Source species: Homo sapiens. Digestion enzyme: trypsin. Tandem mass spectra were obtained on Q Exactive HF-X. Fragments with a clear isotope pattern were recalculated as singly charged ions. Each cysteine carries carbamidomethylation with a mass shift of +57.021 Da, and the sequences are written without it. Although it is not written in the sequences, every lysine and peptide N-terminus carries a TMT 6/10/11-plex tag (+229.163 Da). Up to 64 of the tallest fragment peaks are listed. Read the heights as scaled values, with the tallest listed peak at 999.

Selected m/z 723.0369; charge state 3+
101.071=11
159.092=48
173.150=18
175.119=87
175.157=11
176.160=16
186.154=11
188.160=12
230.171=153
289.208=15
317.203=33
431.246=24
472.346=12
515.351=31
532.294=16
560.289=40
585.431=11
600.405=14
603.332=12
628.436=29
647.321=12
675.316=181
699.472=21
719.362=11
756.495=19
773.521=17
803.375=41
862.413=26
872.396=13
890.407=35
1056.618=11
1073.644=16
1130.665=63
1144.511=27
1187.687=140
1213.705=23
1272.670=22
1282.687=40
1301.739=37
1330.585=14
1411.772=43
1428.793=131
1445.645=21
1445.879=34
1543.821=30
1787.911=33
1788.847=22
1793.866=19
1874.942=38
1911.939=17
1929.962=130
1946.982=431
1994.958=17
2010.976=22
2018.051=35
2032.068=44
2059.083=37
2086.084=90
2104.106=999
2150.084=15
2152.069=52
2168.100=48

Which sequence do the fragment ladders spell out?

The precursor m/z of 723.0369 at charge 3+ translates to a neutral mass of 2166.089 Da.

y ladder (C-terminus first), start = water + proton (19.018):
y1 175.119: +156.101 = R
y? 773.521: +598.402 = residues not identified by this step
y? 1073.644: +300.123 = perhaps H + Y, or N + W (order unknown)
y? 1130.665: +57.021 = G
From the end of the y ladder to the whole peptide (MH+): 1036.43 = residues not identified by this step

We read the b series from the N-terminus, starting from a proton (1.007):
b1 317.203: +316.196 = S with the terminal +229.16
b2 431.246: +114.043 = N
b3 560.289: +129.043 = E
b4 675.316: +115.027 = D
b5 803.375: +128.059 = Q
b6 890.407: +87.032 = S

b 890.407 plus y 1130.665 differs from the neutral mass plus two protons by 147.03 = M(+15.99)

Result: SNEDQSM[+15.9949]G[300.123 Da][598.402 Da]R, incomplete where a mass is shown.

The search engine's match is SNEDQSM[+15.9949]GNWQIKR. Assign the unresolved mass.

300.123 = NW (calculated 300.122)
598.402 = QIK[+229.1629] (calculated 598.401)
The whole peptide comes to 2166.089 Da, against 2166.089 measured.

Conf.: 99%
Peaks accounted for:
  175.119 y1+
  773.521 y4+
  1073.644 y6+
  1130.665 y7+
  317.203 b1+
  431.246 b2+
  560.289 b3+
  675.316 b4+
  803.375 b5+
  890.407 b6+
  515.351 y2-NH3+
  628.436 y3-NH3+
  756.495 y4-NH3+
  1056.618 y6-NH3+
  1213.705 y8-CH4SO+
  1428.793 y10-CH4SO+
  1543.821 y11-CH4SO+
  872.396 b6-H2O+
  1144.511 b9-CH4SO+
  1330.585 b10-CH4SO+
  289.208 a1+
  532.294 a3+
  647.321 a4+
  862.413 a6+
  101.071 immonium Q
  159.092 immonium W
  230.171 whole tag